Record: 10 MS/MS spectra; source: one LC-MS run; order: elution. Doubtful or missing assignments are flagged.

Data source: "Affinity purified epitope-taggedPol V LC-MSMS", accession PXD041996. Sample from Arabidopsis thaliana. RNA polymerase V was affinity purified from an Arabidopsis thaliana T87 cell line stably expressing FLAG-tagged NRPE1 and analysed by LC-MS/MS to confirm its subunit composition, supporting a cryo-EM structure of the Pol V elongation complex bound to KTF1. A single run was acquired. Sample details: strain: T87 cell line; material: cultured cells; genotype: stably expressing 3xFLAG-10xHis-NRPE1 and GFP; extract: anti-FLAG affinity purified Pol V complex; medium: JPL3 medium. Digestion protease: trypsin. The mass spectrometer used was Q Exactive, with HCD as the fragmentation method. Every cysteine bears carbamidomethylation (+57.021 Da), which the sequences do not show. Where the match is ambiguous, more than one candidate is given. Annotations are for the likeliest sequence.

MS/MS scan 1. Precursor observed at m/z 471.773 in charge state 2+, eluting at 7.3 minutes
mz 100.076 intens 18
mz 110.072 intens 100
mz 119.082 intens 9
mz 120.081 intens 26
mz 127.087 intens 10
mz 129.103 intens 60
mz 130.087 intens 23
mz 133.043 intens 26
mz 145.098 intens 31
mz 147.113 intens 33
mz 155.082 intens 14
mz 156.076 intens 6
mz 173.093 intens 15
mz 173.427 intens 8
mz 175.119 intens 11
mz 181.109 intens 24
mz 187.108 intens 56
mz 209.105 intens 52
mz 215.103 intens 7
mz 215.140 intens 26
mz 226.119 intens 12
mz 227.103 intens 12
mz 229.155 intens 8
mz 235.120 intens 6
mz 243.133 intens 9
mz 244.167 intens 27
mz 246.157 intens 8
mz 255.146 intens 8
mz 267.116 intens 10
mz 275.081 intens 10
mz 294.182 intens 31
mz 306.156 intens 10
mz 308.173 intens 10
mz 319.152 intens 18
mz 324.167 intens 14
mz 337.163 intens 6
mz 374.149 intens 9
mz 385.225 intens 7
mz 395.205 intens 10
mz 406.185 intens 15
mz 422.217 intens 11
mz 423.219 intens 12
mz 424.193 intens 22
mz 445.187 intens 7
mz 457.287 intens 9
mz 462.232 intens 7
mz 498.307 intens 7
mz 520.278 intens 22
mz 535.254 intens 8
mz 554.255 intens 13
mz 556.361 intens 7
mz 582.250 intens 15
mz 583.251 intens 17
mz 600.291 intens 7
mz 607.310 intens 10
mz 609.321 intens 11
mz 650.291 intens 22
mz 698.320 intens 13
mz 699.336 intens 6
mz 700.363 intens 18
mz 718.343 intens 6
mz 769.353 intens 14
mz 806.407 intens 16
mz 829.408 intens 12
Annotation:
187.108 → a2
175.119 → y1
457.287 → y4
255.146 → y2-NH3
556.361 → y5
215.103 → b2
Rank 1: VDATVGKPR
Est. probability: 90%

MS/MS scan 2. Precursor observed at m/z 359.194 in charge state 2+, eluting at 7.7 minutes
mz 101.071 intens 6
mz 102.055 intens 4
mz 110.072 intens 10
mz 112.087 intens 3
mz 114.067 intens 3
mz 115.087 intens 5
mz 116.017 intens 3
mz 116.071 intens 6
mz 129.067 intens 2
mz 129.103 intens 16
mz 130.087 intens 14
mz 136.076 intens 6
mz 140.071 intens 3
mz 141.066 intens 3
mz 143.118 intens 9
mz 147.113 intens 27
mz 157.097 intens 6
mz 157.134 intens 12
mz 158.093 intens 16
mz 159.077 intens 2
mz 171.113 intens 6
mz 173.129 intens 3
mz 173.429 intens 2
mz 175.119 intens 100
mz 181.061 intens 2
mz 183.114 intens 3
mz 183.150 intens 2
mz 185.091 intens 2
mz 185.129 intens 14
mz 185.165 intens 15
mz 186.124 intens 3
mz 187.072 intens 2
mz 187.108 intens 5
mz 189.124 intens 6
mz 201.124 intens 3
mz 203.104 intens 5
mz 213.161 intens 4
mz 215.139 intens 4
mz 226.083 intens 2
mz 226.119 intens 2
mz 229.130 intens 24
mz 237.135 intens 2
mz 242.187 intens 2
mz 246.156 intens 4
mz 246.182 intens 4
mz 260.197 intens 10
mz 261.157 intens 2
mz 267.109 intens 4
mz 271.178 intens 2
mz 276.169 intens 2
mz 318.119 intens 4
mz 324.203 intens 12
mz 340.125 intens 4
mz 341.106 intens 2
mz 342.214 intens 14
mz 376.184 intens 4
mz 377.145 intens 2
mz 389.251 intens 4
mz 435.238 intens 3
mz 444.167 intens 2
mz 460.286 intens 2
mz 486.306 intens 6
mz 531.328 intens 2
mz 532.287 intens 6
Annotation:
147.113 → y1
129.103 → y1-H2O
130.087 → y1-NH3
376.184 → y4
215.139 → a2
102.055 → Imm-E
Rank 1: IEVGGDK
Est. probability: 45%

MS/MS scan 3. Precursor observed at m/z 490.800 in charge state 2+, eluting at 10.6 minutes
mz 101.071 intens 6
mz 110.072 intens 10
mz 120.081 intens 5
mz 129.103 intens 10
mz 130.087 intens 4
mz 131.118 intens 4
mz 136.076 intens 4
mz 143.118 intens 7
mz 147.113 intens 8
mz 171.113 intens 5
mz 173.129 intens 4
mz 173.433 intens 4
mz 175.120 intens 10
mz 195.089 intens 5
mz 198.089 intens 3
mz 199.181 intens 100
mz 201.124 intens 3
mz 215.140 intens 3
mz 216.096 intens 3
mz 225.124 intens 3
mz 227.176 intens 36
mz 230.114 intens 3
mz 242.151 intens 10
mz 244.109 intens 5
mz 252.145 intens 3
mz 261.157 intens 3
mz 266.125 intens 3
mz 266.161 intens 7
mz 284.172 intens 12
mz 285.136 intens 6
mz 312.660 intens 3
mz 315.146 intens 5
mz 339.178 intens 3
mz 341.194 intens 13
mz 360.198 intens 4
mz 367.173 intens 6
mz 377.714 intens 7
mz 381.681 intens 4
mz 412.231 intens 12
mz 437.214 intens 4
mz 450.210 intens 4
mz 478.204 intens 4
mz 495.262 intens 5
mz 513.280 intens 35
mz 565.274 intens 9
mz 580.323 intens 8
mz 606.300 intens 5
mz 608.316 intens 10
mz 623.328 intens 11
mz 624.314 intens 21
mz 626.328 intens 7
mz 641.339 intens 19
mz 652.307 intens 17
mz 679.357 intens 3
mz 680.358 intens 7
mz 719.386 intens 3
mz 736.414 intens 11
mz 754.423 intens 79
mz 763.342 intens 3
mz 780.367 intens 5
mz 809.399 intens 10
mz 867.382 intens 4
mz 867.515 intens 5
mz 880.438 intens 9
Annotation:
199.181 → a2
754.423 → y7
227.176 → b2
513.280 → y5
624.314 → y6-NH3
641.339 → y6
341.194 → y3
412.231 → y4
284.172 → y2
623.328 → y6-H2O
736.414 → y7-H2O
129.103 → y1-H2O
110.072 → Imm-H
242.151 → int LQ
147.113 → y1
266.161 → y2-H2O
377.714 → y7^2
101.071 → Imm-Q
367.173 → int TAGH
195.089 → int GH
867.515 → y8
130.087 → y1-NH3
230.114 → int QT
266.125 → int AGH
312.660 → y6-NH3^2
Rank 1: LILQTAGHK
Est. probability: 99%

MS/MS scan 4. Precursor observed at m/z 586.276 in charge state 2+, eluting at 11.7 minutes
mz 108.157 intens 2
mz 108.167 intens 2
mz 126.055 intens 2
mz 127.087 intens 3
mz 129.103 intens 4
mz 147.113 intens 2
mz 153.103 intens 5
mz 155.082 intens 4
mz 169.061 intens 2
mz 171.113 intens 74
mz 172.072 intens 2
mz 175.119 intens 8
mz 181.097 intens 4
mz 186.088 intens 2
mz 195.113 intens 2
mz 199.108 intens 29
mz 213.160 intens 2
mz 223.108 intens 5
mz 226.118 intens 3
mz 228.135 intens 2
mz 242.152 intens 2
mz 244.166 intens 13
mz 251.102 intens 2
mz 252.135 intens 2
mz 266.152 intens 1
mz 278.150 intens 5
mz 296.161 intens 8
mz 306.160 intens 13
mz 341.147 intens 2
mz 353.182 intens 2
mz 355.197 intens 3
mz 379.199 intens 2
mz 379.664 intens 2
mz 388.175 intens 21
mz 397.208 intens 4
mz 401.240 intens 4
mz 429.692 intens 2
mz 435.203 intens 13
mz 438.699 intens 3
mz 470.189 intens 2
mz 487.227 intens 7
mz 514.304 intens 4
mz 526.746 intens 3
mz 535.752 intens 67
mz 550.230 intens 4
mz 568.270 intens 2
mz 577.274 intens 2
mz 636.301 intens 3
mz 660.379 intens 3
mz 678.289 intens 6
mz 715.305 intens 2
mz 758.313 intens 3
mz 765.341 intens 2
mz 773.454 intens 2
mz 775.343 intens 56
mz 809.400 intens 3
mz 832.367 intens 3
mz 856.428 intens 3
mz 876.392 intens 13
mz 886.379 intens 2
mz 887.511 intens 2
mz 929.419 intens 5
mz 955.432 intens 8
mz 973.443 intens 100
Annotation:
973.443 → y8
171.113 → a2
535.752 → y9^2
775.343 → y6
199.108 → b2
388.175 → y6^2
306.160 → y2
876.392 → y7
435.203 → y3
955.432 → y8-H2O
296.161 → b3
175.119 → y1
487.227 → y8^2
678.289 → y5
278.150 → b3-H2O
550.230 → y4
181.097 → b2-H2O
397.208 → b4
758.313 → y6-NH3
526.746 → y9-H2O^2
438.699 → y7^2
226.118 → int PQ
636.301 → int PPTPQD
195.113 → int PP
429.692 → y7-H2O^2
470.189 → int PQDE
577.274 → prec-H2O^2
379.199 → b4-H2O
379.664 → y6-NH3^2
341.147 → int PQD
Rank 1: TPPTPQDEMR
Est. probability: 99%

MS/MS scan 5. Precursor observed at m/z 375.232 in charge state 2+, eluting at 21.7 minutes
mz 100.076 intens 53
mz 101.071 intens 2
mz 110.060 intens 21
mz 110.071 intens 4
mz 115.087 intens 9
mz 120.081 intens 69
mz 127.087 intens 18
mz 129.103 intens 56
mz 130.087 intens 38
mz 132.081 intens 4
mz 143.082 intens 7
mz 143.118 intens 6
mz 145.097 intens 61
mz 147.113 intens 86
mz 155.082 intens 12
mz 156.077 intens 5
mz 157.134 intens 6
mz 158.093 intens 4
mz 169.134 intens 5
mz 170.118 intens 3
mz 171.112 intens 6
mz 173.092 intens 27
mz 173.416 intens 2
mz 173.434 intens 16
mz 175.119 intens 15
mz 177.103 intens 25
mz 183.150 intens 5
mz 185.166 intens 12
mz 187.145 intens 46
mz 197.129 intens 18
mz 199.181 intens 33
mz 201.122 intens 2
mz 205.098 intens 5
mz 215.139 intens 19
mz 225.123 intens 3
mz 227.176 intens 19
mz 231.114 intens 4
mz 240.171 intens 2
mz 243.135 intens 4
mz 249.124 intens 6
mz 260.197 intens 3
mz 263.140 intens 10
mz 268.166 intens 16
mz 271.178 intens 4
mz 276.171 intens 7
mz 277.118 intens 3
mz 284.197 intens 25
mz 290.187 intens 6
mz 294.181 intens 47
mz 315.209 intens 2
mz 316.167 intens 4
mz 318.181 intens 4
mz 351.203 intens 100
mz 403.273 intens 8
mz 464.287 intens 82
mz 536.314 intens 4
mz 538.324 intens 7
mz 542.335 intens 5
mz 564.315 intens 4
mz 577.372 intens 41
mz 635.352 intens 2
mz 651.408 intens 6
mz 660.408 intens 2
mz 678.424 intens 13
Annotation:
351.203 → y3
147.113 → y1
464.287 → y4
120.081 → Imm-F
145.097 → a2
129.103 → y1-H2O
294.181 → y2
187.145 → int TL-CO
577.372 → y5
130.087 → y1-NH3
199.181 → int LL-CO
173.092 → b2
177.103 → int GF-CO
284.197 → int LLG
227.176 → int LL
215.139 → int TL
197.129 → int TL-H2O
268.166 → b3-H2O
678.424 → y6
155.082 → b2-H2O
276.171 → y2-H2O
171.112 → int LG
143.118 → int LG-CO
205.098 → int GF
318.181 → int LGF
660.408 → y6-H2O
Rank 1: ATLLGFK
Est. probability: 99%

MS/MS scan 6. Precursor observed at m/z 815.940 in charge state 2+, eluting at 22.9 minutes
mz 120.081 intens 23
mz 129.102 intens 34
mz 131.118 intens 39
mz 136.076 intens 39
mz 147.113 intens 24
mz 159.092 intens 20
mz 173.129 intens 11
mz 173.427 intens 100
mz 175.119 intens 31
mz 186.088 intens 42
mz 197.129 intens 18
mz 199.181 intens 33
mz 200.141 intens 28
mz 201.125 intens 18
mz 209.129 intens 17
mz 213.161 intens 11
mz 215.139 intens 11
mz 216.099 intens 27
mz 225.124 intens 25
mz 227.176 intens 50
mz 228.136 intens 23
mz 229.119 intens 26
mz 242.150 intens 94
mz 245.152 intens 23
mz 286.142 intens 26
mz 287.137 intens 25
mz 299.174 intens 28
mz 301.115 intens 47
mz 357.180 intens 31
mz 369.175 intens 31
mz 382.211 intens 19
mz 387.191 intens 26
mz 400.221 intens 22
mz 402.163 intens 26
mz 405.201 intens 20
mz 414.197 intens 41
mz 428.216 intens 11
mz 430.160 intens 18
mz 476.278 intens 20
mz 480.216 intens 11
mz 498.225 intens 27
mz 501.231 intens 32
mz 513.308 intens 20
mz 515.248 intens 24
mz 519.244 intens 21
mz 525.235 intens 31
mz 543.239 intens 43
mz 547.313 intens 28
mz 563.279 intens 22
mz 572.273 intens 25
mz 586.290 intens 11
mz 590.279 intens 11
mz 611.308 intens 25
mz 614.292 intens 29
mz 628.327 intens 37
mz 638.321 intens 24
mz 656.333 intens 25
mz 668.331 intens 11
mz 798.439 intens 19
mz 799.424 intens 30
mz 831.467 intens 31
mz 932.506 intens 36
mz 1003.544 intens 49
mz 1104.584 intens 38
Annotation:
242.150 → b2
1003.544 → y10
301.115 → int QGD
414.197 → b4
1104.584 → y11
628.327 → b6
932.506 → y9
129.102 → y1-H2O
831.467 → y8
299.174 → b3
547.313 → y5
286.142 → int GDL
387.191 → int GDLT
611.308 → b6-NH3
225.124 → b2-NH3
147.113 → y1
476.278 → y4
428.216 → int NIAE
Rank 1: IQGDLTATGNIAETVK
Est. probability: 99%

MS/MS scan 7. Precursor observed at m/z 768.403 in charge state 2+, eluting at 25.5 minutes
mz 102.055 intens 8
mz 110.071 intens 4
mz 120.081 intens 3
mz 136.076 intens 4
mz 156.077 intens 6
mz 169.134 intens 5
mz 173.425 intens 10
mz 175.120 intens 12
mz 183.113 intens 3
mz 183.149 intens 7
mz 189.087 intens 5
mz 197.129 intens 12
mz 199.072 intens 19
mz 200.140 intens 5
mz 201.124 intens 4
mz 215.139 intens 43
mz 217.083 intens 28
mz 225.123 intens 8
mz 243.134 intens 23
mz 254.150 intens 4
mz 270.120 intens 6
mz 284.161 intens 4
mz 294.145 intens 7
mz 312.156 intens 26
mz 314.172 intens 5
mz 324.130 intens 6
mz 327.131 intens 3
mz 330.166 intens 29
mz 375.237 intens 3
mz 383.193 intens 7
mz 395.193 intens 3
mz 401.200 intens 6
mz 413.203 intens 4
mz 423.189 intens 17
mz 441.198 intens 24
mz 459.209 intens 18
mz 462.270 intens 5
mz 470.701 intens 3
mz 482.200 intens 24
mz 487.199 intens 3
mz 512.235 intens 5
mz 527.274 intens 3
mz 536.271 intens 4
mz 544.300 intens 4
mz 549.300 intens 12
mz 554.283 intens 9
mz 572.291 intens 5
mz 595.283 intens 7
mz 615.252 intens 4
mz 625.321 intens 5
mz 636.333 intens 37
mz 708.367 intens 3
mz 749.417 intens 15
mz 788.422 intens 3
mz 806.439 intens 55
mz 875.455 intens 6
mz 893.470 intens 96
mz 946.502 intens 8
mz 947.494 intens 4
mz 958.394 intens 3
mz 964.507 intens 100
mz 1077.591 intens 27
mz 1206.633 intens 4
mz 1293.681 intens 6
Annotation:
964.507 → y10
893.470 → y9
806.439 → y8
215.139 → a2
636.333 → y6
330.166 → b3
217.083 → int SE
1077.591 → y11
312.156 → b3-H2O
441.198 → b4-H2O
243.134 → b2
199.072 → int SE-H2O
459.209 → b4
749.417 → y7
549.300 → y5
175.120 → y1
554.283 → b5-H2O
225.123 → b2-H2O
102.055 → a1
946.502 → y10-H2O
875.455 → y9-H2O
462.270 → y4
625.321 → b6-H2O
314.172 → int ELA
189.087 → int ST
572.291 → b5
1206.633 → y12
201.124 → int LS
544.300 → a5
183.113 → int LS-H2O
375.237 → y3
788.422 → y8-H2O
Rank 1: ELSELASGLSSSTVR
Est. probability: 99%

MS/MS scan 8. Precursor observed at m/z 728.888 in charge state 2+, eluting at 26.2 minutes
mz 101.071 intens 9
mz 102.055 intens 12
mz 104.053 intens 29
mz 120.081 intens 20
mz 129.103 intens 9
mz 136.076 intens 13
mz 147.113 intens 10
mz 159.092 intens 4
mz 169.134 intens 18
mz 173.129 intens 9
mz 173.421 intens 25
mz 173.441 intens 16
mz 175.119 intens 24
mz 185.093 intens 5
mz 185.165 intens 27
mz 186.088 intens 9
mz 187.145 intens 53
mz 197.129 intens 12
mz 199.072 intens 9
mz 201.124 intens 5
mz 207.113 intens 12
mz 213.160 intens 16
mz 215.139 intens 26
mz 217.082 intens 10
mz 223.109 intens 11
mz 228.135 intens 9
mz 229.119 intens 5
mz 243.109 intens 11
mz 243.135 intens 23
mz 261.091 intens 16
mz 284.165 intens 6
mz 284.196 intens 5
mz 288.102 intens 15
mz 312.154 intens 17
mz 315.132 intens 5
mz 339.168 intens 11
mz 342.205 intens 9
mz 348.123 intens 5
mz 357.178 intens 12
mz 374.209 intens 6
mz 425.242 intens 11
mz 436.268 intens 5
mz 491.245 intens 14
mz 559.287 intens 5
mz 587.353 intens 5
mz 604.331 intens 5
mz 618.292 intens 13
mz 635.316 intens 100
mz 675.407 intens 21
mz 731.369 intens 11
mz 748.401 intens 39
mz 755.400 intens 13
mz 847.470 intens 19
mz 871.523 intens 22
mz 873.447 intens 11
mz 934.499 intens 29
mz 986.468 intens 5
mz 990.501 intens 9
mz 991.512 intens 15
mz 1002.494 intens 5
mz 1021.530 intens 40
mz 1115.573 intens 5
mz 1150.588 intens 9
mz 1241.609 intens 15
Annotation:
185.165 → a2
175.119 → y1
213.160 → b2
755.400 → b7
102.055 → Imm-E
873.447 → y8
342.205 → b3
587.353 → y5
1002.494 → y9
1115.573 → y10
Rank 1: IVELENGDLIGER
Est. probability: 90%

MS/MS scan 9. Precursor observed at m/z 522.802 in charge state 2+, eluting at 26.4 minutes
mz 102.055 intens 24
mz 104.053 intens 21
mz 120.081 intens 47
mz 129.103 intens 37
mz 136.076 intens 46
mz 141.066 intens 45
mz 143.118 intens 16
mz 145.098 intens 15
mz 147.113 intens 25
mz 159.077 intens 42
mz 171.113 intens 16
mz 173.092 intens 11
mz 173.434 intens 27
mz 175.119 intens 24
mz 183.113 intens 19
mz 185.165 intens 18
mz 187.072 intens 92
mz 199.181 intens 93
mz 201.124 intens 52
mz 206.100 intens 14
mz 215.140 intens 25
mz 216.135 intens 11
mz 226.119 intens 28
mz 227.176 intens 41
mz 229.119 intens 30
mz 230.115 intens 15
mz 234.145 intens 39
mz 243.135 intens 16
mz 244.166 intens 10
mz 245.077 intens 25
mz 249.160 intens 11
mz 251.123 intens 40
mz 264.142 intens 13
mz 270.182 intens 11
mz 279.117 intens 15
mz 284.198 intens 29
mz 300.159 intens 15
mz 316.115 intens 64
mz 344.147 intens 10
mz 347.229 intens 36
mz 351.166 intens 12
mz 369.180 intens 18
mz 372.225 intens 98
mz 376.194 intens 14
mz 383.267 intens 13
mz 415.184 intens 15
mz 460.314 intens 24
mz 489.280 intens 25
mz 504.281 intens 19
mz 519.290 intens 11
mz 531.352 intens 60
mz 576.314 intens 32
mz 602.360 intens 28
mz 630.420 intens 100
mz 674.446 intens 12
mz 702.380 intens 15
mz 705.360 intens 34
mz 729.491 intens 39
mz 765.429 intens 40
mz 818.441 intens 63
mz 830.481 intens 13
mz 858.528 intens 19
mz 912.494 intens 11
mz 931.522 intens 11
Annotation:
630.420 → y6
187.072 → b2
316.115 → b3
531.352 → y5
159.077 → a2
234.145 → y2
729.491 → y7
129.103 → y1-H2O
347.229 → y3
284.198 → int VAL
147.113 → y1
102.055 → Imm-E
460.314 → y4
858.528 → y8
415.184 → b4
383.267 → int VVAL
270.182 → int VVA
216.135 → y2-H2O
344.147 → int DEV
Rank 1: ADEVVALLSK
Est. probability: 99%

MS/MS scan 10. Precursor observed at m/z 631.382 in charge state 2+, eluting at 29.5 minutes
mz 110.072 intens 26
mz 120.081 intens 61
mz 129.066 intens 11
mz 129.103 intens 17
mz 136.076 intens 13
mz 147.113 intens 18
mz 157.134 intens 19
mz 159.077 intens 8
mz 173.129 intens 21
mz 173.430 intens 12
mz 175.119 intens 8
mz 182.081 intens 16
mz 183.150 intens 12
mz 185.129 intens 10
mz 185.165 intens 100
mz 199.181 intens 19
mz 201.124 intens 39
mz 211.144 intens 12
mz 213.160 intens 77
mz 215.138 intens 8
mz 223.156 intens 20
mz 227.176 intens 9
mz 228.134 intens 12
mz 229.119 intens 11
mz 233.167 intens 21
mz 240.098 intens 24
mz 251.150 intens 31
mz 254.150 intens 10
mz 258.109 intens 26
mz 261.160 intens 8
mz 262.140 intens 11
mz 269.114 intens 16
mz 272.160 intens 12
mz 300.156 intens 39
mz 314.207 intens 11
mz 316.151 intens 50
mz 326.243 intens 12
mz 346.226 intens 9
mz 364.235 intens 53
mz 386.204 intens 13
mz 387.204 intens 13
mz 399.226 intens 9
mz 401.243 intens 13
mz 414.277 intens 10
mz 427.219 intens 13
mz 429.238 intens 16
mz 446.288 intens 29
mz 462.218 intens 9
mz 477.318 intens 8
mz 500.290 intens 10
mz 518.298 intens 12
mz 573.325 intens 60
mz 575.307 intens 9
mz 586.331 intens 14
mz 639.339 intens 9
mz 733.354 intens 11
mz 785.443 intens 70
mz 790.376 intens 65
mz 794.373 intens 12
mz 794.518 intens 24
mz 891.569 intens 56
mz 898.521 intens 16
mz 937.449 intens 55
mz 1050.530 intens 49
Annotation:
891.569 → y9
446.288 → y9^2
258.109 → b2
794.518 → y8
240.098 → b2-H2O
147.113 → y1
129.103 → y1-H2O
414.277 → y4
Rank 1: EQLPPGILGPIK
Est. probability: 90%